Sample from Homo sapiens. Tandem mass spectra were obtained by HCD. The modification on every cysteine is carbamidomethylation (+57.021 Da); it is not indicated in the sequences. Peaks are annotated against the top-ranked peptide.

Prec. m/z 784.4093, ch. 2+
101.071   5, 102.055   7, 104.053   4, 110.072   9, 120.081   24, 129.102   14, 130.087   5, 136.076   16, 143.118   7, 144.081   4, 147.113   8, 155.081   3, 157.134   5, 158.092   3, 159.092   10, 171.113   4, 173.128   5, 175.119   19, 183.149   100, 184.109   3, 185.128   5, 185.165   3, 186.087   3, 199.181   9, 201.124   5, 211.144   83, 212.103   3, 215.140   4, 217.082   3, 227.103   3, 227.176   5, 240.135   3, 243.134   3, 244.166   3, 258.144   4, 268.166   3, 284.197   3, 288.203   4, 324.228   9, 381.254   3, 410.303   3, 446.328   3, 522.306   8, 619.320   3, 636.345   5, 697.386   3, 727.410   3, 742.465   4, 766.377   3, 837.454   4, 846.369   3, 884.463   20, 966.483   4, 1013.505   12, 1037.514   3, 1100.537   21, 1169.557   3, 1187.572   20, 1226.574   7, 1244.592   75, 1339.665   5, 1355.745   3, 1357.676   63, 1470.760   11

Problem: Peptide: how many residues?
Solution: Peptide length = 14 residues.

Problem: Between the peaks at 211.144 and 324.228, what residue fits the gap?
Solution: Gap: 113.084 | Match: leucine or isoleucine (L/I) | Residue mass: 113.084

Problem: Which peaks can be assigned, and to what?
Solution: 175.119 [y1 +R]; 288.203 [y2 +L]; 522.306 [y4 +SF]; 636.345 [y5 +N]; 884.463 [y7 +TF]; 1013.505 [y8 +E]; 1100.537 [y9 +S]; 1187.572 [y10 +S]; 1244.592 [y11 +G]; 1357.676 [y12 +L]; 1470.760 [y13 +L]; 211.144 [b2 +PL]; 324.228 [b3 +L]; 381.254 [b4 +G]; 158.092 [y1-NH3]; 619.320 [y5-NH3]; 1169.557 [y10-H2O]; 1226.574 [y11-H2O]; 1339.665 [y12-H2O]; 183.149 [a2]; 143.118 [int LG-CO]; 171.113 [int LG]; 199.181 [int LL-CO]; 217.082 [int SE]; 227.176 [int LL]; 240.135 [int LGS-H2O]; 258.144 [int LGS]; 284.197 [int LLG]; 102.055 [imm. E]; 120.081 [imm. F]

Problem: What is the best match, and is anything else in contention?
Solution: {"PLLGSSETFNSFLR": 0.99}

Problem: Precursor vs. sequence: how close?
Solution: The m/z calculates to 784.4094, so the error is -0.1 ppm.